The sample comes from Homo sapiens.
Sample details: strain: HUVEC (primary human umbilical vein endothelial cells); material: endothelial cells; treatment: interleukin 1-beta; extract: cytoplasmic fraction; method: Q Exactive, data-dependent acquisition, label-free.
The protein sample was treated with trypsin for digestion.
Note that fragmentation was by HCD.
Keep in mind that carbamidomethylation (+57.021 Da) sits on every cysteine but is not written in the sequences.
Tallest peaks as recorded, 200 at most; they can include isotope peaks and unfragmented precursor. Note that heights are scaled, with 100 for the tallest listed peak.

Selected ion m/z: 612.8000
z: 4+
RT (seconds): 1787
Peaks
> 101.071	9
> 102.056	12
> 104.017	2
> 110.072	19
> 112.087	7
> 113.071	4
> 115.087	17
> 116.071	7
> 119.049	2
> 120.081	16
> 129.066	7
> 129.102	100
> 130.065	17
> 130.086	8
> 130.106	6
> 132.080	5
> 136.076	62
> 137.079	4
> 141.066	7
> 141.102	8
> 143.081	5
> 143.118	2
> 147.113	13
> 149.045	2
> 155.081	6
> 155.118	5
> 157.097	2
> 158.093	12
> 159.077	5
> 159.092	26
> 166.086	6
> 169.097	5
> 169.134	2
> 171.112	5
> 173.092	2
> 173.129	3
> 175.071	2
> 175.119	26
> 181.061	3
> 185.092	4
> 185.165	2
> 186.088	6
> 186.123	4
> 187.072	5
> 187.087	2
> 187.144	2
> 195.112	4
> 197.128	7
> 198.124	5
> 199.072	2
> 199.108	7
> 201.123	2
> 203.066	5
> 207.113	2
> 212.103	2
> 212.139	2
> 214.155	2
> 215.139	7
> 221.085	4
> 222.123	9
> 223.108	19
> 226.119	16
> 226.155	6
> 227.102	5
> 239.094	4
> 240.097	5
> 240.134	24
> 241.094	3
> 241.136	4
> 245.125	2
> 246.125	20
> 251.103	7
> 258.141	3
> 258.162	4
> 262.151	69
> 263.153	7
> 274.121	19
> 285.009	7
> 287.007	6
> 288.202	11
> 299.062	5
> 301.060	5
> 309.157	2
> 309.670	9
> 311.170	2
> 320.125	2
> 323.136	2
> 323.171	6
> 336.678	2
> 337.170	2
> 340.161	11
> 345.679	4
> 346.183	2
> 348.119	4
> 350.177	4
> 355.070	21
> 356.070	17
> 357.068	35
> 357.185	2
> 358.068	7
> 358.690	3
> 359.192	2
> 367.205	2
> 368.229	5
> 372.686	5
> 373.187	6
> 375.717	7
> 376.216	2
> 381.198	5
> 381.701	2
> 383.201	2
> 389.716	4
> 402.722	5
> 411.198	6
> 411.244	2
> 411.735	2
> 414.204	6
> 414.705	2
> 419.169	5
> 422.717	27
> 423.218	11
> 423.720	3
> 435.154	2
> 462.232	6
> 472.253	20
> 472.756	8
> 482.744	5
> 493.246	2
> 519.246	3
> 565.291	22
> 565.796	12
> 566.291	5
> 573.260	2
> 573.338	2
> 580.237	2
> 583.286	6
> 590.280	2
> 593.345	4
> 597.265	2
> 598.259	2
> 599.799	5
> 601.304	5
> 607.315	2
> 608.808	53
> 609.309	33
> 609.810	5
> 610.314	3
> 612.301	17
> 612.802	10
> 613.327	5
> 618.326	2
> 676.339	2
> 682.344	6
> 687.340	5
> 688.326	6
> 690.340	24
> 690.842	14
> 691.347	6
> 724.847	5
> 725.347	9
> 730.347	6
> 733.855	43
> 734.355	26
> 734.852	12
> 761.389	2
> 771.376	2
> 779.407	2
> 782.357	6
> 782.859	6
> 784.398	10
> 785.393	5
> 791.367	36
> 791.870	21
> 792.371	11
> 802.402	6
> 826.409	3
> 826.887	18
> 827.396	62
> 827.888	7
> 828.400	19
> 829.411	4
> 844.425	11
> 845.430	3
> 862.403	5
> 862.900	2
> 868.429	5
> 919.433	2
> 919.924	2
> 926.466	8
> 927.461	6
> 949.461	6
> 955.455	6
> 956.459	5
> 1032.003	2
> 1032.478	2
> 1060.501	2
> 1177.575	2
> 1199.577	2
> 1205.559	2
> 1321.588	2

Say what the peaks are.
175.119: y1 +R, 262.151: y2 +S, 462.232: y4 +AE, 618.326: y5 +R, 309.670: y5++, 844.425: y7 +PE, 422.717: y7++, 472.253: y8++ +V, 565.291: y9++ +W, 608.808: y10++ +S, 690.340: y11++ +Y, 733.855: y12++ +S, 791.367: y13++ +D, 826.887: y14++ +A, 862.403: y15++ +A, 919.433: y16++ +N, 688.326: y18+++ +PQ, 158.093: y1-NH3, 245.125: y2-NH3, 373.187: y3-H2O, 223.108: y4-NH3++, 601.304: y5-NH3, 730.347: y6-NH3, 826.409: y7-H2O, 827.396: y7-NH3, 414.204: y7-NH3++, 926.466: y8-NH3, 1199.577: y10-NH3, 599.799: y10-H2O++, 724.847: y12-H2O++, 725.347: y12-NH3++, 782.357: y13-H2O++, 240.134: b2-H2O, 368.229: b3-H2O, 593.345: b5-H2O, 779.407: b7-NH3, 389.716: b7-H2O++, 482.744: b9-H2O++, 102.056: a1, 612.802: prec++++, 115.087: internal AA-CO, 143.081: internal AA, 159.077: internal AD-CO, 169.134: internal VP-CO, 175.071: internal DS-CO, 186.088: internal NA, 187.072: internal AD, 197.128: internal VP, 198.124: internal PQ-CO, 199.108: internal PE-CO, 203.066: internal DS, 226.119: internal PQ, 226.155: internal KP, 227.102: internal PE, 246.125: internal SW-CO, 251.103: internal SY, 274.121: internal SW, 340.161: internal PQN, 357.185: internal ERA, 383.201: internal PER, 411.198: internal PQNA, 583.286: internal PERAE, 597.265: internal PQNAAD, 101.071: imm Q, 112.087: imm R-NH3, 136.076: imm Y, 159.092: imm W, 137.079: imm Y M+1, 241.136: b2-H2O M+1, 263.153: y2 M+1, 414.705: y7-NH3++ M+1, 423.218: y7++ M+1, 423.720: y7++ M+2, 472.756: y8++ M+1, 565.796: y9++ M+1, 609.309: y10++ M+1, 609.810: y10++ M+2, 610.314: y10++ M+3, 690.842: y11++ M+1, 691.347: y11++ M+2, 734.355: y12++ M+1, 734.852: y12++ M+2, 782.859: y13-H2O++ M+1, 791.870: y13++ M+1, 792.371: y13++ M+2, 828.400: y7-NH3 M+1, 829.411: y7-NH3 M+2, 845.430: y7 M+1, 862.900: y15++ M+1

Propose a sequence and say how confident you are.
EKKPQNAADSYSWVPERAESR
How sure: 90%
Runners-up: nothing close

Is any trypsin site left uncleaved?
2; cleavage was missed after K2 and R17.

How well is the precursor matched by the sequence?
With a calculated m/z of 612.8030, the error comes to -4.9 ppm.